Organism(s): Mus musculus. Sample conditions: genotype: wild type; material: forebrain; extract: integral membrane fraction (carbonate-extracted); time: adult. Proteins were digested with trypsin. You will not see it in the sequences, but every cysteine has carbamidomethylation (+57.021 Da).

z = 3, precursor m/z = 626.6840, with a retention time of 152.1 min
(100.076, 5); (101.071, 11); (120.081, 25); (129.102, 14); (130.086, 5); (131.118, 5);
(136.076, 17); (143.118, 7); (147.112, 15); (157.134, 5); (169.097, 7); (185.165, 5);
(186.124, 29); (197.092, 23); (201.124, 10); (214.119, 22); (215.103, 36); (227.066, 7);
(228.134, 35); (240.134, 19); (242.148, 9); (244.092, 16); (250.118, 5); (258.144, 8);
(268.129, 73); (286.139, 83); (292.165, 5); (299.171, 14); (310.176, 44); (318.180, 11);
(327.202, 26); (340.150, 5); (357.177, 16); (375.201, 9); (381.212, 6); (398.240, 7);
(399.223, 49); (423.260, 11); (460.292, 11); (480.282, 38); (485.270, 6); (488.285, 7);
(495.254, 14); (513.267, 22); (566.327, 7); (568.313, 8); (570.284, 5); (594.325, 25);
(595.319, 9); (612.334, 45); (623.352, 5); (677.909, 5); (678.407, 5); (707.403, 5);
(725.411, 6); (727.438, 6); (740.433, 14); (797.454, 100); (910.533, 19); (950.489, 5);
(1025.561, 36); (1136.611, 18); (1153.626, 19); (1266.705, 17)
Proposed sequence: (fo)-VSALNVLQDLGLFGLYK
Conf.: 0.50
Other contenders: VS(fo)ALNVLQDLGLFGLYK - 0.40
Organism: Mus musculus; Precursor neutral mass: 1877.030 Da
Explained peaks, taking the likeliest candidate: 147.112 y1, 310.176 y2, 423.260 y3, 480.282 y4, 740.433 y6, 797.454 y7, 910.533 y8, 1025.561 y9, 1153.626 y10, 1266.705 y11, 215.103 b2, 286.139 b3, 399.223 b4, 513.267 b5, 612.334 b6, 725.411 b7, 129.102 y1-H2O, 130.086 y1-NH3, 292.165 y2-H2O, 568.313 y10-H2O^2, 197.092 b2-H2O, 268.129 b3-H2O, 381.212 b4-H2O, 495.254 b5-H2O, 594.325 b6-H2O, 707.403 b7-H2O, 950.489 b9-H2O, 100.076 a1, 258.144 a3, 485.270 a5, 186.124 int NV-CO, 214.119 int NV, 228.134 int LN, 242.148 int LQ, 244.092 int QD, 299.171 int ALN, 318.180 int GLF, 327.202 int LNV, 357.177 int LQD, 375.201 int GLFG, 398.240 int ALNV, 101.071 Q immonium, 120.081 F immonium, 136.076 Y immonium